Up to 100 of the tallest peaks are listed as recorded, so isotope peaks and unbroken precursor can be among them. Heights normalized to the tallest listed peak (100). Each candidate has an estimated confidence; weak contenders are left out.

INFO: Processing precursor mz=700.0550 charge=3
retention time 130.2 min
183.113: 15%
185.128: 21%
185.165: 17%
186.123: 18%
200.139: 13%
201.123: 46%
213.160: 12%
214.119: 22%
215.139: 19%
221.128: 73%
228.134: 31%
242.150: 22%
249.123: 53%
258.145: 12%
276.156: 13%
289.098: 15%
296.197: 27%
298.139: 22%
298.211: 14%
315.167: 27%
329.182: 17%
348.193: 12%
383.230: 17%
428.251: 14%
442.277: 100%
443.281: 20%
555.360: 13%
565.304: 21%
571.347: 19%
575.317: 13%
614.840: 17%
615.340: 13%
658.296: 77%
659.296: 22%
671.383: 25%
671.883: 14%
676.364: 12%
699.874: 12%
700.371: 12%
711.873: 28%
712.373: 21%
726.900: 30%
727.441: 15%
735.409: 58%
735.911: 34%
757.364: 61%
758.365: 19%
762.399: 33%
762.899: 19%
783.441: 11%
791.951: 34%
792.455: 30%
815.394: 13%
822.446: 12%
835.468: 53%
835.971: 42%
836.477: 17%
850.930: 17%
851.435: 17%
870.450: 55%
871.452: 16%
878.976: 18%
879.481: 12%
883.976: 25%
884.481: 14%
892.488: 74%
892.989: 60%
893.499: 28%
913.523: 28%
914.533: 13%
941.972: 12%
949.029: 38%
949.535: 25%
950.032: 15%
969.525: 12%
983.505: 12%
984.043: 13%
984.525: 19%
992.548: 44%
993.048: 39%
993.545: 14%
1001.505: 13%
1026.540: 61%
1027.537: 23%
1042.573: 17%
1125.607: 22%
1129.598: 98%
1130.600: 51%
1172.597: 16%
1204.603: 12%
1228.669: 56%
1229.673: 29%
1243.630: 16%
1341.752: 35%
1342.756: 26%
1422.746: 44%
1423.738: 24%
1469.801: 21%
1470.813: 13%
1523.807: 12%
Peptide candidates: {"LSLNSLQLVSEWRPVVEK as its M+1 isotope": "fairly high"}
Explained intensity: 55%
Bonds covered: 14 of 17
Source protein: tRNA (32-2'-O)-methyltransferase regulator THADA (THADA, Q6YHU6)
Location: 934-951
Organism: Homo sapiens
Observed mass: 2097.143 Da (M+1 peak)
Order not fixed by the main ion series: P14-V16, E17-K18
Explained peaks: 276.156 y2 +EK; 571.347 y5 +PVV; 727.441 y6 +R; 913.523 y7 +W; 1042.573 y8 +E; 1129.598 y9 +S; 565.304 y9 2+; 1228.669 y10 +V; 614.840 y10 2+; 1341.752 y11 +L; 671.383 y11 2+; 1469.801 y12 +Q; 735.409 y12 2+; 791.951 y13 2+ +L; 835.468 y14 2+ +S; 892.488 y15 2+ +N; 949.029 y16 2+ +L; 992.548 y17 2+ +S; 201.123 b2 +LS; 428.251 b4 +LN; 258.145 y2-H2O; 726.900 y12-NH3 2+; 783.441 y13-NH3 2+; 883.976 y15-NH3 2+; 984.043 y17-NH3 2+; 183.113 b2-H2O; 296.197 b3-H2O; 185.165 internal-LV-CO; 200.139 internal-LN-CO; 213.160 internal-LV; 228.134 internal-LN; 242.150 internal-LQ; 315.167 internal-SLN; 329.182 internal-SLQ; 615.340 y10 2+ isotope; 671.883 y11 2+ isotope; 735.911 y12 2+ isotope; 792.455 y13 2+ isotope; 835.971 y14 2+ isotope; 836.477 y14 2+ 2nd isotope; 884.481 y15-NH3 2+ isotope; 892.989 y15 2+ isotope; 893.499 y15 2+ 2nd isotope; 914.533 y7 isotope; 949.535 y16 2+ isotope; 950.032 y16 2+ 2nd isotope; 993.048 y17 2+ isotope; 993.545 y17 2+ 2nd isotope; 1130.600 y9 isotope; 1229.673 y10 isotope; 1342.756 y11 isotope; 1470.813 y12 isotope

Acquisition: The specimen is from Homo sapiens. Experimental condition: run type: fraction series; material: cell lysate tryptic digest; method: 2D SCX-RP UHPLC-MS/MS, long gradients; fraction: SCX 50 mM salt step. Proteins were digested with trypsin. Fragmentation type: HCD.